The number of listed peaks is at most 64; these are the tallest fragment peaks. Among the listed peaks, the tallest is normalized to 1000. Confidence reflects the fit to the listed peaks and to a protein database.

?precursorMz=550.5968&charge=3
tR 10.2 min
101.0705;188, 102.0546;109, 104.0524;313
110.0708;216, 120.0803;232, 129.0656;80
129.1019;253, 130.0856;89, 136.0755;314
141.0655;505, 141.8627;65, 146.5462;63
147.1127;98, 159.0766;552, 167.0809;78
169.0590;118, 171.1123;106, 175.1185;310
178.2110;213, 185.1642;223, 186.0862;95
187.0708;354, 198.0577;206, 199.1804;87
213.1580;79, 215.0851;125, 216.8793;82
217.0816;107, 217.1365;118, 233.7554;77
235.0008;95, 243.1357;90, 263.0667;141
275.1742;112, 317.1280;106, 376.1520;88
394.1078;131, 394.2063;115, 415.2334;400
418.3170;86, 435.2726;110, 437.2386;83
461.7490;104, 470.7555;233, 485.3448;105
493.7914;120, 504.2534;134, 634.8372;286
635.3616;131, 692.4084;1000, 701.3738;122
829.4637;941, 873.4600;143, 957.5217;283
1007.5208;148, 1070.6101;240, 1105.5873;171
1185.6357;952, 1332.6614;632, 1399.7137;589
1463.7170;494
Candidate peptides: {"GEMM[Oxidation]DLQHGSLFLR": "weak, 60%", "GEM[Oxidation]MDLQHGSLFLR": "weak, 40%"}
The site of the modification is ambiguous.
Measured neutral mass: 1648.769 Da
Interpreted peaks for the leading candidate: 692.4084 y6, 1185.6357 y10, 829.4637 y7, 1332.6614 y11, 1399.7137 y12-64, 159.0766 a2, 1463.7170 y12, 415.2334 y7^2, 187.0708 b2, 104.0524 imm(M), 175.1185 y1, 957.5217 y8, 1070.6101 y9, 470.7555 y8-17^2, 120.0803 imm(F), 110.0708 imm(H), 101.0705 imm(Q), 263.0667 internal M[Oxidation]D, 394.1078 internal MM[Oxidation]D, 169.0590 b2-18, 435.2726 y3, 102.0546 imm(E), 376.1520 internal M[Oxidation]DL

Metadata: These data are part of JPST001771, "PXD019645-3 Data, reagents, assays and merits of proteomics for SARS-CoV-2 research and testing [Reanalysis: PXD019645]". Sample conditions: material: cells. For digestion, trypsin was used. Mass spectrometer: Orbitrap Fusion Lumos.